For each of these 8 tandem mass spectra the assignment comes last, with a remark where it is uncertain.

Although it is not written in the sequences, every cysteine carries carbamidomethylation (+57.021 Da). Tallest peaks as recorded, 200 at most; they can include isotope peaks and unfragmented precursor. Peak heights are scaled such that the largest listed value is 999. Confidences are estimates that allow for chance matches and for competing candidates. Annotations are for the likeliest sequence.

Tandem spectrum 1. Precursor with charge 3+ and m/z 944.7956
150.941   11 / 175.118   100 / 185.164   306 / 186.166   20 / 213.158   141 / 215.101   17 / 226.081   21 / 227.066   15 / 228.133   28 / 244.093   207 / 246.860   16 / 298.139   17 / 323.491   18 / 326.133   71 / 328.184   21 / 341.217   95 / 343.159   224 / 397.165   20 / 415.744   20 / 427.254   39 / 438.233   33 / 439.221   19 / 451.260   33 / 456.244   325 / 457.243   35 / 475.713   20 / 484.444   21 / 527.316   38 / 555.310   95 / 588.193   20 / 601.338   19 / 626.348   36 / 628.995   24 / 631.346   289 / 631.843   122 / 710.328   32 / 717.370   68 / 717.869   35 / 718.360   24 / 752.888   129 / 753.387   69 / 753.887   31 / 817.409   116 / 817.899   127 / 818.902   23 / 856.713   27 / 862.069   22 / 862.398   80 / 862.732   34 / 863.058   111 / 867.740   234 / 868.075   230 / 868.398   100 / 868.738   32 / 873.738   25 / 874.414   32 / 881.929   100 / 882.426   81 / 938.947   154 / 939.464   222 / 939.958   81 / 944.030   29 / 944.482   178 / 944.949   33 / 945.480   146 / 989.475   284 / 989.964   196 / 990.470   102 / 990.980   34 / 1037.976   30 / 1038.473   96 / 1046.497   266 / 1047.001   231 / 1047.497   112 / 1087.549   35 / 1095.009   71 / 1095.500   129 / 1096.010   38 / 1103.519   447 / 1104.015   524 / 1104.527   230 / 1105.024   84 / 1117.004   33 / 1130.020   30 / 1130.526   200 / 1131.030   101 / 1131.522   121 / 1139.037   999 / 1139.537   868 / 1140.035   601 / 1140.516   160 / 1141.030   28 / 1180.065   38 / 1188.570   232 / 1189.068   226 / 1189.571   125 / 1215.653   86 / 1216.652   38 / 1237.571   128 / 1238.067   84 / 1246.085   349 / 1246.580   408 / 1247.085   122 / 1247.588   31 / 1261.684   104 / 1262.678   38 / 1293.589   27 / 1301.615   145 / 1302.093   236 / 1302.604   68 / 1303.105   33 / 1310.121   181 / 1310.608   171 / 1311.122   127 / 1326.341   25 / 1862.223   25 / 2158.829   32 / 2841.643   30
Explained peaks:
mz,ion
185.164,a2
186.166,a2 isotope
213.158,b2
341.217,b3
343.159,int. VQD
438.233,b4-H2O
439.221,b4-NH3
456.244,b4
555.310,b5
626.348,b6
631.346,y13++
631.843,y13++ isotope
717.370,y15++
717.869,y15++ isotope
752.888,y16++
753.387,y16++ isotope
753.887,y16++ 2nd isotope
817.409,y17++
881.929,y18++
882.426,y18++ isotope
938.947,y19++
989.475,y20++
1037.976,y21-NH3++
1046.497,y21++
1047.001,y21++ isotope
1047.497,y21++ 2nd isotope
1095.009,y22-H2O++
1095.500,y22-NH3++
1096.010,y22-NH3++ isotope
1130.526,y23-H2O++
1131.030,y23-H2O++ isotope
1180.065,y24-H2O++
1237.571,y25-H2O++
1238.067,y25-H2O++ isotope
1261.684,y13
1262.678,y13 isotope
1301.615,y26-H2O++
1302.093,y26-NH3++
1302.604,y26-NH3++ isotope
1303.105,y26-NH3++ 2nd isotope
Possible peptides: {"LVQDVAN(deam)NTNEEAGDGTTTATVLARSIA": "doubtful", "LVQDVANNTNEEAGDGTTTATVLARSIA at M+1": "doubtful", "LVQDVANN(deam)TNEEAGDGTTTATVLARSIA": "doubtful", "LVQDVANNTN(deam)EEAGDGTTTATVLARSIA": "doubtful"}
Taxon: Homo sapiens

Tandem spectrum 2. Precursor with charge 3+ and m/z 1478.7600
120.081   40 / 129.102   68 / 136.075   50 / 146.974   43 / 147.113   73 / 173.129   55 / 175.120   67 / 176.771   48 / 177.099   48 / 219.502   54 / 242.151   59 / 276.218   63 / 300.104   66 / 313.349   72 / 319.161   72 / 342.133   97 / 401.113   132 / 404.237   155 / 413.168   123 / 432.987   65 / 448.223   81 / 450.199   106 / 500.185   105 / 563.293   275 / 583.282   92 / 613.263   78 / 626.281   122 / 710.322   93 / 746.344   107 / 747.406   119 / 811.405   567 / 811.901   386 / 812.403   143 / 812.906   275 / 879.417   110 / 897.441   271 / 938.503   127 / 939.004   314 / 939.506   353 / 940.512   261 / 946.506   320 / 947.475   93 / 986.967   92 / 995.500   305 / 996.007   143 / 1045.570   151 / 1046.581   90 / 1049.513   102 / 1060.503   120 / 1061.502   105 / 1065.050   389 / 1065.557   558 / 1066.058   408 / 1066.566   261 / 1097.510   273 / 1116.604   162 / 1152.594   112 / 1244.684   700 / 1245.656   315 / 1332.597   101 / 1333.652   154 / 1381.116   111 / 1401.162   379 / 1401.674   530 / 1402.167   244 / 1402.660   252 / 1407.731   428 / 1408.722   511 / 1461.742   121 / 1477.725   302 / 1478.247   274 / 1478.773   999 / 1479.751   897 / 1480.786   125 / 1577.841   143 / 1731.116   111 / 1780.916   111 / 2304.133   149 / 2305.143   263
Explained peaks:
mz,ion
120.081,imm F
129.102,y1-H2O
136.075,imm Y
147.113,y1
242.151,int. AVA
319.161,y3
413.168,int. PDEA
450.199,y4
563.293,y5
747.406,y7
946.506,y9
995.500,y20++
996.007,y20++ isotope
1045.570,y10
1046.581,y10 isotope
1116.604,y11
1152.594,y23++
1244.684,y13
1407.731,y14
1408.722,y14 isotope
1461.742,y15-NH3
1478.773,parent+++
1577.841,y16
2304.133,y23
2305.143,y23 isotope
Possible peptides: {"(ac)-KVQRLLQDYFNGRDLNKSINPDEAVAYGAAVQAAILMGDK": "fairly confident"}
Formula: C195H313N55O61S | Precursor mass error: -5.0 ppm | Backbone bonds with an ion: 13 of 39 | Taxon: Homo sapiens

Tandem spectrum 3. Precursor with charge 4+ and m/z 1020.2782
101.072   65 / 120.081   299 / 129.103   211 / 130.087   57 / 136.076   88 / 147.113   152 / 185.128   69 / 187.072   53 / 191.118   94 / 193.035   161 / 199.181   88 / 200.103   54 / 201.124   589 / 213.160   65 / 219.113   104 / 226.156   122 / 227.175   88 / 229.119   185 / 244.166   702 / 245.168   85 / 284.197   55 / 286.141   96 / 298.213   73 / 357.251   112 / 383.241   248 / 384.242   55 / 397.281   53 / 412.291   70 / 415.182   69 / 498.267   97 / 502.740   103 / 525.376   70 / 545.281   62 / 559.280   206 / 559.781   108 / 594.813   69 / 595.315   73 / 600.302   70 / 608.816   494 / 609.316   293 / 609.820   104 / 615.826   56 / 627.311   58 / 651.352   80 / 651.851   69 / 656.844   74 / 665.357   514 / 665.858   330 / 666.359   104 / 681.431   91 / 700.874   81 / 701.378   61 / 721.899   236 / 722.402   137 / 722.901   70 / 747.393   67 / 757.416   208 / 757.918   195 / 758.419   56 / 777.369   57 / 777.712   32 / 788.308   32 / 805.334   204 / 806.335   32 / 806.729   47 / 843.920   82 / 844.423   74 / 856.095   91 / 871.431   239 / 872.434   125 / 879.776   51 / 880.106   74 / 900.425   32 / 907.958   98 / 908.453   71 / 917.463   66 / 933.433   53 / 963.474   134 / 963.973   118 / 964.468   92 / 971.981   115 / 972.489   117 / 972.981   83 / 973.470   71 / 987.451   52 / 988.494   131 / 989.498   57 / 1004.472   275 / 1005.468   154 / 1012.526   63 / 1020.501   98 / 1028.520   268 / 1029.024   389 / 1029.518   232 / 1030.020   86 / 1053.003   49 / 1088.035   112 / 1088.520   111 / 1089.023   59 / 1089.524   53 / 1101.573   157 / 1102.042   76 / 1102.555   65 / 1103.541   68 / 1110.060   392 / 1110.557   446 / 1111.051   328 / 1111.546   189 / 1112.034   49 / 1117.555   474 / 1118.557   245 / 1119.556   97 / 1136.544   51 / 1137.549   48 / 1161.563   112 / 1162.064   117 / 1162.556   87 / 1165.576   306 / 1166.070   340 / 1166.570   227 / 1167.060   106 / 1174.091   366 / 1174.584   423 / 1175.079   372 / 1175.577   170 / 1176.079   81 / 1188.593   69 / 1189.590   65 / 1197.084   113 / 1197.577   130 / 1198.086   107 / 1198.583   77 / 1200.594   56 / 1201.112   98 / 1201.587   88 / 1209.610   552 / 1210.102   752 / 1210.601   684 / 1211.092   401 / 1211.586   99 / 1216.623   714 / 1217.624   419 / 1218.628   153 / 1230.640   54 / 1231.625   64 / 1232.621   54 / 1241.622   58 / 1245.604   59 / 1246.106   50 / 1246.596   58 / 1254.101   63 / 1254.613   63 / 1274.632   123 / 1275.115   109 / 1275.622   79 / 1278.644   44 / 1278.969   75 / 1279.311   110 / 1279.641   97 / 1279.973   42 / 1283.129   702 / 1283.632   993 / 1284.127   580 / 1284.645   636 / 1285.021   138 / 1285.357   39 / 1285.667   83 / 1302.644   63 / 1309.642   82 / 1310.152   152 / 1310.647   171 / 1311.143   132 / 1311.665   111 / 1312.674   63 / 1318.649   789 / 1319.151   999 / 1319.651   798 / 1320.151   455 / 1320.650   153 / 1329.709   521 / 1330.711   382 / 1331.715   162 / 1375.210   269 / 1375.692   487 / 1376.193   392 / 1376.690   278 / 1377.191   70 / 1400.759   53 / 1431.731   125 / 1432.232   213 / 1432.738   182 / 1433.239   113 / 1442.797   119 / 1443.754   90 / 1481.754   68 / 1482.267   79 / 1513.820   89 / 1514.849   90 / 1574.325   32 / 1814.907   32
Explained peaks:
mz,ion
101.072,imm Q
120.081,imm F
136.076,imm Y
185.128,int. AL
187.072,int. GE
191.118,int. AF-CO
199.181,int. LI-CO
200.103,int. AQ
201.124,a2
213.160,int. LV
219.113,int. AF
227.175,int. LI
229.119,b2
284.197,int. ALV
286.141,b3
298.213,int. LIA
397.281,int. ALVL
412.291,int. KALV
415.182,b4
502.740,b9++
559.280,b10++
559.781,b10++ isotope
600.302,b11-NH3++
608.816,b11++
609.316,b11++ isotope
609.820,b11++ 2nd isotope
656.844,b12-NH3++
665.357,b12++
665.858,b12++ isotope
666.359,b12++ 2nd isotope
721.899,b13++
722.402,b13++ isotope
722.901,b13++ 2nd isotope
757.416,b14++
757.918,b14++ isotope
758.419,b14++ 2nd isotope
788.308,b7-NH3
805.334,b7
806.335,b7 isotope
806.729,y20+++
843.920,y14++
844.423,y14++ isotope
907.958,y15++
908.453,y15++ isotope
933.433,b8
963.474,y16-NH3++
963.973,y16-NH3++ isotope
964.468,y16-NH3++ 2nd isotope
971.981,y16++
972.489,y16++ isotope
987.451,b9-NH3
1004.472,b9
1005.468,b9 isotope
1028.520,y17++
1029.024,y17++ isotope
1029.518,y17++ 2nd isotope
1030.020,y17++ 3rd isotope
1110.060,y18++
1110.557,y18++ isotope
1111.051,y18++ 2nd isotope
1111.546,y18++ 3rd isotope
1117.555,b10
1118.557,b10 isotope
1119.556,b10 2nd isotope
1165.576,y19-NH3++
1166.070,y19-NH3++ isotope
1166.570,y19-NH3++ 2nd isotope
1174.091,y19++
1174.584,y19++ isotope
1175.079,y19++ 2nd isotope
1175.577,y19++ 3rd isotope
1200.594,y20-H2O++
1209.610,y20++
1210.102,y20++ isotope
1210.601,y20++ 2nd isotope
1211.092,y20++ 3rd isotope
1216.623,b11
1217.624,b11 isotope
1218.628,b11 2nd isotope
1274.632,y21-NH3++
1283.129,y21++
1283.632,y21++ isotope
1284.127,y21++ 2nd isotope
1309.642,y22-H2O++
1310.152,y22-NH3++
1310.647,y22-NH3++ isotope
1311.143,y22-NH3++ 2nd isotope
1318.649,y22++
1319.151,y22++ isotope
1319.651,y22++ 2nd isotope
1320.151,y22++ 3rd isotope
1329.709,b12
1330.711,b12 isotope
1331.715,b12 2nd isotope
1375.210,y23++
1431.731,y24++
1432.232,y24++ isotope
1432.738,y24++ 2nd isotope
1433.239,y24++ 3rd isotope
1442.797,b13
1513.820,b14
1814.907,y15
Possible peptides: {"DLGEENFKALVLIAFAQYLQQCPFEDHVKLVNEVT": "fairly confident"}
Formula: C186H285N45O56S | Precursor mass error: +6.8 ppm | Backbone bonds with an ion: 18 of 34 | Taxon: Homo sapiens

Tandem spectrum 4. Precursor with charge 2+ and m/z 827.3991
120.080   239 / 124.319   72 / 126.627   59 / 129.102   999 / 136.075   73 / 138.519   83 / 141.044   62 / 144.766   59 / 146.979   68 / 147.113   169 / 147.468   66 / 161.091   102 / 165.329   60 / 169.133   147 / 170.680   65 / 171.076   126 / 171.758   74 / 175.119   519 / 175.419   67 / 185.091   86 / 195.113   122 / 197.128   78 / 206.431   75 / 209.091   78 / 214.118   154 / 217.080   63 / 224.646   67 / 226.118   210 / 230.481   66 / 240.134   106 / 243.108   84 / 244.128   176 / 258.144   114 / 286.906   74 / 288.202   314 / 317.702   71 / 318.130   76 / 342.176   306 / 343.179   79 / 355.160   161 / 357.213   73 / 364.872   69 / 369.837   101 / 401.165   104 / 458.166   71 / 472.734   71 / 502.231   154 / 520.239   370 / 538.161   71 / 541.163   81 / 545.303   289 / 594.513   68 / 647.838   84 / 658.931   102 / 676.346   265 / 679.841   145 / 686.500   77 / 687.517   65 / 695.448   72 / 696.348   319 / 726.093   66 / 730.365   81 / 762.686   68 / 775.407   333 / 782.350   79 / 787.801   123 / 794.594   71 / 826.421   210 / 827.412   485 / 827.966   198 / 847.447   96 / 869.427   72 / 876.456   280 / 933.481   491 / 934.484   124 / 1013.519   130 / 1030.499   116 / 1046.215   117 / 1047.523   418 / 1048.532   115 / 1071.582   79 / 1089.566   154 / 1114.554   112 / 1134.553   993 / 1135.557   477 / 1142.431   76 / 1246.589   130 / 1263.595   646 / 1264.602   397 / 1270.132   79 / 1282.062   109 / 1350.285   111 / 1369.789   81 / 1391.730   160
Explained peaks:
mz,ion
120.080,imm F
175.119,y1
217.080,int. ES
240.134,int. KE-H2O
244.128,int. DK
258.144,int. KE
288.202,y2
502.231,b4-H2O
520.239,b4
545.303,y5
676.346,y6
696.348,y13++
775.407,y7
876.456,y8
933.481,y9
934.484,y9 isotope
1030.499,y10-NH3
1047.523,y10
1048.532,y10 isotope
1134.553,y11
1135.557,y11 isotope
1263.595,y12
1264.602,y12 isotope
Possible peptides: {"FDKESNGTVMGAELR": "confident"}
Formula: C69H112N20O25S | Precursor mass error: +0.5 ppm | Backbone bonds with an ion: 11 of 14 | Taxon: Homo sapiens

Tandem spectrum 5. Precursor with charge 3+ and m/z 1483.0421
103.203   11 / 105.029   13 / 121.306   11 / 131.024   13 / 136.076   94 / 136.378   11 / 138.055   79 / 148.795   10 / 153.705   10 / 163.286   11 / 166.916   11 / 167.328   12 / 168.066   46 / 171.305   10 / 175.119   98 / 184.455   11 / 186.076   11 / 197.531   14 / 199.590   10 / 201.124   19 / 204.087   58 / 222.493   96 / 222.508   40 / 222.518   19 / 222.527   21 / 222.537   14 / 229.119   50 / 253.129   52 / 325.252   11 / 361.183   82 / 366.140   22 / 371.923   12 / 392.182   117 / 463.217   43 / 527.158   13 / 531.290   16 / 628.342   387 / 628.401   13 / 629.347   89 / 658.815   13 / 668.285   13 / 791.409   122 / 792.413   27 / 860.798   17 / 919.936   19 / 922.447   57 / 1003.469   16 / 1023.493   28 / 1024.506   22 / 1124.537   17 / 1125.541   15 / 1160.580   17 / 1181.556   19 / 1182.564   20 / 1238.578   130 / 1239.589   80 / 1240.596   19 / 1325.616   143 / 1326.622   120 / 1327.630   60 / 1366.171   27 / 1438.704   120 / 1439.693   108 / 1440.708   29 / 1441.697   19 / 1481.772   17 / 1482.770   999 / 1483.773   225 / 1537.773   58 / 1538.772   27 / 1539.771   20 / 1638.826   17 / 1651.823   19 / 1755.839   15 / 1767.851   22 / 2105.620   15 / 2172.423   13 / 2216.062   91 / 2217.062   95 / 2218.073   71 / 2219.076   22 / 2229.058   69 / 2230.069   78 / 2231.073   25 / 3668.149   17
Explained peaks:
mz,ion
136.076,imm Y
175.119,y1
201.124,int. SI
229.119,int. DI
361.183,y3
392.182,int. DLY
463.217,int. DLYA
531.290,y5
628.342,y6
629.347,y6 isotope
791.409,y7
792.413,y7 isotope
922.447,y8
1023.493,y9
1124.537,y10
1125.541,y10 isotope
1181.556,y11
1182.564,y11 isotope
1238.578,y12
1239.589,y12 isotope
1240.596,y12 2nd isotope
1325.616,y13
1326.622,y13 isotope
1327.630,y13 2nd isotope
1438.704,y14
1537.773,y15
1538.772,y15 isotope
1539.771,y15 2nd isotope
1651.823,y16
2229.058,y21
2230.069,y21 isotope
2231.073,y21 2nd isotope
Possible peptides: {"IHETTYNSIMKCDIDIRKDLYAN(deam)NVLSGGTTMYPGIADR": "doubtful", "IHETTYN(deam)SIMKCDIDIRKDLYANNVLSGGTTMYPGIADR": "doubtful", "IHETTYNSIMKCDIDIRKDLYANN(deam)VLSGGTTMYPGIADR": "doubtful", "IHETTYNSIMKCDIDIRKDLYANNVLSGGTTMYPGIADR at M+1": "doubtful"}

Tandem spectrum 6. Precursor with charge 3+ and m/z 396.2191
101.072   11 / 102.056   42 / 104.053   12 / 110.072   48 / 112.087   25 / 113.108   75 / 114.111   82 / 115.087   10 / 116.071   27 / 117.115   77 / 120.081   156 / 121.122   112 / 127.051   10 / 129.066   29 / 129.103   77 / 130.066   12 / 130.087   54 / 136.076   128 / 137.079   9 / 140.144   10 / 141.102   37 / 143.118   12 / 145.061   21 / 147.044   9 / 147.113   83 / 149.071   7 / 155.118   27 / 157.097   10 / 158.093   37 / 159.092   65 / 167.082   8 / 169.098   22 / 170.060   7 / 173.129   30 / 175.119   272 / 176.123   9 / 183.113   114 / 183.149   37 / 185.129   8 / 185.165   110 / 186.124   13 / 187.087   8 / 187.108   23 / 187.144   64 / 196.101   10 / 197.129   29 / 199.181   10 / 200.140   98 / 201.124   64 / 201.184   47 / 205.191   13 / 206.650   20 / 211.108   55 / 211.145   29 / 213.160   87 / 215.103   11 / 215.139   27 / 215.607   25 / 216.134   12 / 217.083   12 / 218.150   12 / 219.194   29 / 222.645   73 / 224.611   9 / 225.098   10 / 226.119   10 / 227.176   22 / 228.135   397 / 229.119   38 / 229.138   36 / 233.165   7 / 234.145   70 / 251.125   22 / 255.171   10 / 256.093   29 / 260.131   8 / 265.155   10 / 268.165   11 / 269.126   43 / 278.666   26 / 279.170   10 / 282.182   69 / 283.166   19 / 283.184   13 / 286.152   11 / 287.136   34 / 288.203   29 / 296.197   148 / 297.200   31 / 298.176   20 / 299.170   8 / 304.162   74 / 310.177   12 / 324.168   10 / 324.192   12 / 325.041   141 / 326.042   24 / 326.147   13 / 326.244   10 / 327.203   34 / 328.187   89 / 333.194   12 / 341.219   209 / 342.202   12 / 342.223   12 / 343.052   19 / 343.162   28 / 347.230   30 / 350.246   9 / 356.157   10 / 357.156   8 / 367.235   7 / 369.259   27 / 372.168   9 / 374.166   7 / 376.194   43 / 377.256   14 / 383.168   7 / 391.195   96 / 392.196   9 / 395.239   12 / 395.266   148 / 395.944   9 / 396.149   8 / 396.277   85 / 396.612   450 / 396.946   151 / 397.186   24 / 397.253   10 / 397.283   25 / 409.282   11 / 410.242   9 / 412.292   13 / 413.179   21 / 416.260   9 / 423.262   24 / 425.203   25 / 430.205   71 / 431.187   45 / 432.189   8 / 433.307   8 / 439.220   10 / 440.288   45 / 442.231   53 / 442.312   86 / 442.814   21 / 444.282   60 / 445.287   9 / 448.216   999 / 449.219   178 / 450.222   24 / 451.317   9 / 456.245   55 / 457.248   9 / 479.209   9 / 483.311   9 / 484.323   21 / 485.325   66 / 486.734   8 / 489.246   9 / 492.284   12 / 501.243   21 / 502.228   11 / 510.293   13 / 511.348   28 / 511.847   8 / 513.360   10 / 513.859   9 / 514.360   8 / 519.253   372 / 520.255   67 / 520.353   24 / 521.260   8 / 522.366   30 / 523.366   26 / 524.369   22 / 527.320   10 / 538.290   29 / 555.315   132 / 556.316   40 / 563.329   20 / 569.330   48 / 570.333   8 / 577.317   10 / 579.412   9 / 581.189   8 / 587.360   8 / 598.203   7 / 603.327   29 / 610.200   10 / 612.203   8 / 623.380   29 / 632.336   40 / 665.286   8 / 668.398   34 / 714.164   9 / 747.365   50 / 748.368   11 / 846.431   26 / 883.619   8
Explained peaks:
mz,ion
101.072,int. AG-CO
102.056,imm E
112.087,imm R-NH3
127.051,int. GS-H2O
129.066,int. AG
145.061,int. GS
158.093,y1-NH3
175.119,y1
176.123,y1 isotope
185.129,int. LA
185.165,int. LV-CO
187.108,int. VD-CO
196.101,y3++
200.140,a2
201.124,int. DL-CO
211.108,b2-NH3
213.160,int. LV
215.103,int. VD
215.607,y4-H2O++
217.083,int. SE
224.611,y4++
228.135,b2
229.119,int. DL
229.138,b2 isotope
251.125,y5-H2O++
260.131,y5++
286.152,y2-H2O
287.136,y2-NH3
304.162,y2
324.192,b3-NH3
327.203,int. NLV
328.187,int. LVD
341.219,b3
342.223,b3 isotope
374.166,y3-NH3
391.195,y3
392.196,y3 isotope
412.292,a4
423.262,b4-NH3
430.205,y4-H2O
431.187,y4-NH3
432.189,y4-NH3 isotope
440.288,b4
442.231,int. NLVD
448.216,y4
449.219,y4 isotope
450.222,y4 2nd isotope
501.243,y5-H2O
502.228,y5-NH3
519.253,y5
520.255,y5 isotope
521.260,y5 2nd isotope
527.320,a5
538.290,b5-NH3
555.315,b5
556.316,b5 isotope
632.336,y6
668.398,b6
747.365,y7
748.368,y7 isotope
846.431,y8
Possible peptides: {"LNLVDLAGSER": "leaning", "INLVDLAGSER": "doubtful"}
Mass alone cannot separate the I and L versions.

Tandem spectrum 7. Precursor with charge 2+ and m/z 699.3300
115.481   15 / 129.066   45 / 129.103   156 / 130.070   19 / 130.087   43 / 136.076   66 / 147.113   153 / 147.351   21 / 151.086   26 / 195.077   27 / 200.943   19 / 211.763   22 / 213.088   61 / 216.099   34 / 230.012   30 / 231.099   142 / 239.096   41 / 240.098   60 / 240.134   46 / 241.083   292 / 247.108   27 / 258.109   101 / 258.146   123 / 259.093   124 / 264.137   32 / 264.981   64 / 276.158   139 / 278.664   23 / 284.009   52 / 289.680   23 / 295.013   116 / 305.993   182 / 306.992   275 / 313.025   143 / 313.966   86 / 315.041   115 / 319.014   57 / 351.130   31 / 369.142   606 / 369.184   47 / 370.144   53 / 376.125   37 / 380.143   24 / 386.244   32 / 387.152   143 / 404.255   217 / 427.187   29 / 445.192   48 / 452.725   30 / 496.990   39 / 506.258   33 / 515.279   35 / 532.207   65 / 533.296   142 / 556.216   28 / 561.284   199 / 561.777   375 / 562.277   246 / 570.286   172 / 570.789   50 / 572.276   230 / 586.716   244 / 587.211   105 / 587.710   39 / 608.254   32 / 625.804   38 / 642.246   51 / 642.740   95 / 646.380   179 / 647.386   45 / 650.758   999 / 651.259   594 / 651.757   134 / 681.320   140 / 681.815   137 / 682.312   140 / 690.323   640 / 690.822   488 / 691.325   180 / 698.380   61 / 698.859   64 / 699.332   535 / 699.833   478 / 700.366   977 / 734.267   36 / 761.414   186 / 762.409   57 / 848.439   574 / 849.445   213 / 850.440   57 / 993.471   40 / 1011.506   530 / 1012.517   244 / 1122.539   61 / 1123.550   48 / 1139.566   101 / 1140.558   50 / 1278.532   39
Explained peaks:
mz,ion
129.103,y1-H2O
130.087,y1-NH3
136.076,imm Y
147.113,y1
231.099,a2
240.098,int. EQ-H2O
241.083,b2-H2O
258.109,int. EQ
258.146,y2-H2O
259.093,b2
276.158,y2
369.142,b3-H2O
370.144,b3-H2O isotope
386.244,y3-H2O
387.152,b3
404.255,y3
445.192,int. SDLE
506.258,y8++
515.279,y4-H2O
532.207,b4-H2O
533.296,y4
561.284,y9-H2O++
561.777,y9-NH3++
562.277,y9-NH3++ isotope
570.286,y9++
570.789,y9++ isotope
625.804,y10-H2O++
646.380,y5
647.386,y5 isotope
690.323,parent-H2O++
690.822,parent-H2O++ isotope
691.325,parent-H2O++ 2nd isotope
699.332,parent++
699.833,parent++ isotope
734.267,b6-H2O
761.414,y6
848.439,y7
849.445,y7 isotope
1011.506,y8
1012.517,y8 isotope
1122.539,y9-NH3
1123.550,y9-NH3 isotope
1139.566,y9
Possible peptides: {"EEQYSDLEKEK": "confident"}
Formula: C59H92N14O25 | Precursor mass error: +6.9 ppm | Backbone bonds with an ion: 9 of 10 | Taxon: Homo sapiens

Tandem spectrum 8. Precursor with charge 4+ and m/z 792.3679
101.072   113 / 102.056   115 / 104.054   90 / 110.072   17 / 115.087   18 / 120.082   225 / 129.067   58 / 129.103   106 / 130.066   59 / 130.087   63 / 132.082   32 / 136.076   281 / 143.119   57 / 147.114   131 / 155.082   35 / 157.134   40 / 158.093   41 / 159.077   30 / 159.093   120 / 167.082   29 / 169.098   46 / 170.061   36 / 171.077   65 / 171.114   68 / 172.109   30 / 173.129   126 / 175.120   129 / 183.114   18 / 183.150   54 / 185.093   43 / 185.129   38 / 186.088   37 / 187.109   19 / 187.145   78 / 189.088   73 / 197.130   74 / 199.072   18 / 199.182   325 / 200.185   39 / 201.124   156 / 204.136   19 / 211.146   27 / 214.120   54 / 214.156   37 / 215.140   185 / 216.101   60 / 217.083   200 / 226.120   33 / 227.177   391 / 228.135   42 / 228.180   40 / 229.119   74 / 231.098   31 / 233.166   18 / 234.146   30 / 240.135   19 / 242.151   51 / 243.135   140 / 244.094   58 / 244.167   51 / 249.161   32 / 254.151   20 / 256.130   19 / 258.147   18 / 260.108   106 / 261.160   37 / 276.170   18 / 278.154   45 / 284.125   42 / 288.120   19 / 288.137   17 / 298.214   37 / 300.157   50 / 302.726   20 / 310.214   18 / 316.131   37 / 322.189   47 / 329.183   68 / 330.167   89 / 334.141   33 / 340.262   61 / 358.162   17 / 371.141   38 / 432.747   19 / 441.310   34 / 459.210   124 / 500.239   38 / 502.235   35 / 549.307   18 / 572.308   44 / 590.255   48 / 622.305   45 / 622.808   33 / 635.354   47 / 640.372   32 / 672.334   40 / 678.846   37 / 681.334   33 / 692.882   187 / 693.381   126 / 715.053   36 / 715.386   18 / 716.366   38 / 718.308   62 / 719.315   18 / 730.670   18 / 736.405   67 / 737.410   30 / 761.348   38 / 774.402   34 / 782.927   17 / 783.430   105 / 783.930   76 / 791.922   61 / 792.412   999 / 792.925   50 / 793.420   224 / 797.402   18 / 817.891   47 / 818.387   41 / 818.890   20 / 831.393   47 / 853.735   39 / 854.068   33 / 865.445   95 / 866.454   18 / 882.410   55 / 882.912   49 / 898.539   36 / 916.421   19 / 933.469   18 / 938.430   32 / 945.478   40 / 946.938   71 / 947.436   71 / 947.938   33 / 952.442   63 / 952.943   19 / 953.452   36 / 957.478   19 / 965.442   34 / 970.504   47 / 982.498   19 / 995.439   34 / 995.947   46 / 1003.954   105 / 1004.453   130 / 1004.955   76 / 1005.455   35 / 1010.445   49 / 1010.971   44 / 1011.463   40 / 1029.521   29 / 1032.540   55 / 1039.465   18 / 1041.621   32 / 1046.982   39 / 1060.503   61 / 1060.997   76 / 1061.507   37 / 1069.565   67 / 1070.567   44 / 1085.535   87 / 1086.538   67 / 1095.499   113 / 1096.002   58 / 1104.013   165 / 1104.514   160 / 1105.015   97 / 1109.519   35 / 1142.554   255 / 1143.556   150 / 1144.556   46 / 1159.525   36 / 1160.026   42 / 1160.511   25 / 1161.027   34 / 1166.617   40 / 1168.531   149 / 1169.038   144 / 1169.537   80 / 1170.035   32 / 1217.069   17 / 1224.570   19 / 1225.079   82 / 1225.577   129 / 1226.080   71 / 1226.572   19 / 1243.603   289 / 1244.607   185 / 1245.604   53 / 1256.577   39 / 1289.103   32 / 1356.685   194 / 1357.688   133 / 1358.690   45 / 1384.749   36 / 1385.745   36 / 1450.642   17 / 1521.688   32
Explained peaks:
mz,ion
101.072,imm Q
102.056,imm E
104.054,imm M
110.072,imm H
129.067,y1-H2O
136.076,imm Y
189.088,a2
199.072,b2-H2O
217.083,b2
242.151,y2-H2O
243.135,y2-NH3
330.167,b3
358.162,int. DLE
459.210,b4
502.235,int. LEMQ
590.255,b5
718.308,b6
719.315,b6 isotope
761.348,y12++
817.891,y13++
818.387,y13++ isotope
818.890,y13++ 2nd isotope
831.393,b7
882.410,y14++
882.912,y14++ isotope
938.430,y15-NH3++
946.938,y15++
947.436,y15++ isotope
947.938,y15++ 2nd isotope
995.439,y8-NH3
1003.954,y16++
1004.453,y16++ isotope
1004.955,y16++ 2nd isotope
1005.455,y16++ 3rd isotope
1060.503,y17++
1060.997,y17++ isotope
1061.507,y17++ 2nd isotope
1095.499,y18-NH3++
1096.002,y18-NH3++ isotope
1104.013,y18++
1104.514,y18++ isotope
1105.015,y18++ 2nd isotope
1142.554,b10-H2O
1143.556,b10-H2O isotope
1144.556,b10-H2O 2nd isotope
1159.525,y19-H2O++
1160.026,y19-H2O++ isotope
1168.531,y19++
1169.038,y19++ isotope
1169.537,y19++ 2nd isotope
1170.035,y19++ 3rd isotope
1225.079,y20++
1225.577,y20++ isotope
1226.080,y20++ 2nd isotope
1226.572,y20++ 3rd isotope
1256.577,b11-H2O
1289.103,y21++
1450.642,y11
1521.688,y12
Possible peptides: {"TDLEMQIESLNEELAYM(ox)KKNHEDELQ": "fairly confident"}
Formula: C133H212N34O51S2 | Precursor mass error: -1.8 ppm | Backbone bonds with an ion: 14 of 25 | Taxon: Homo sapiens

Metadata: Biological source: Homo sapiens. MS2 fragmentation method: HCD.